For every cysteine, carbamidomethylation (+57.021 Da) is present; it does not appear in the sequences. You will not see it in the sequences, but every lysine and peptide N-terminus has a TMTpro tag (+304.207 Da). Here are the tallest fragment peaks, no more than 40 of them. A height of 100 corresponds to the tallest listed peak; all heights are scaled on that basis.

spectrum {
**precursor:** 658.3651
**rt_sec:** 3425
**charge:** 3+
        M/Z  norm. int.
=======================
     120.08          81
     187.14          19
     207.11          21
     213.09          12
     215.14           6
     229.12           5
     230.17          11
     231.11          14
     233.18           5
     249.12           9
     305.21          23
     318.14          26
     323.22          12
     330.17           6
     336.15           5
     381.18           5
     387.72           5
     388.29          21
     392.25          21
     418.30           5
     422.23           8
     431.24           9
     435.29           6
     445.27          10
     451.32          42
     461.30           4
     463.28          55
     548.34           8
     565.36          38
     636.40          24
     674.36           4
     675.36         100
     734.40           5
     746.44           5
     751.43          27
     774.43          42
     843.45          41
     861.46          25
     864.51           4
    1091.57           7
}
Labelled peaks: 120.08 = immonium F, 187.14 = internal TI-CO, 213.09 = internal PD, 215.14 = internal TI, 229.12 = internal ID, 231.11 = internal FT-H2O, 249.12 = internal FT, 305.21 = intact tag, 318.14 = internal SFT-H2O, 330.17 = internal TID, 336.15 = internal SFT, 392.25 = b1, 435.29 = a2, 445.27 = b2-H2O, 451.32 = y1, 463.28 = b2, 548.34 = y2-NH3, 565.36 = y2, 636.40 = y3, 675.36 = b4, 734.40 = y4-NH3, 746.44 = a5, 751.43 = y4, 774.43 = b5, 843.45 = b6-H2O, 861.46 = b6, 864.51 = y5, 1091.57 = b8-H2O
Top hit: SAPDVSFTIDANK [secure]
Molecular formula: C75[13C]14H143N17[15N]4O28
Mass error: -1.4 ppm
Explained intensity: 86%
From protein: Dystrobrevin, alpha (Dtna, A0A8I6AQU5)
Taxon: Rattus norvegicus
Measured neutral mass: 1972.073 Da
Order taken from the database: P3-D4, F7-T8

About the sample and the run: Organism: Rattus norvegicus. The enzyme used for digestion was trypsin. Fragment spectra were generated by HCD and measured on Orbitrap Fusion.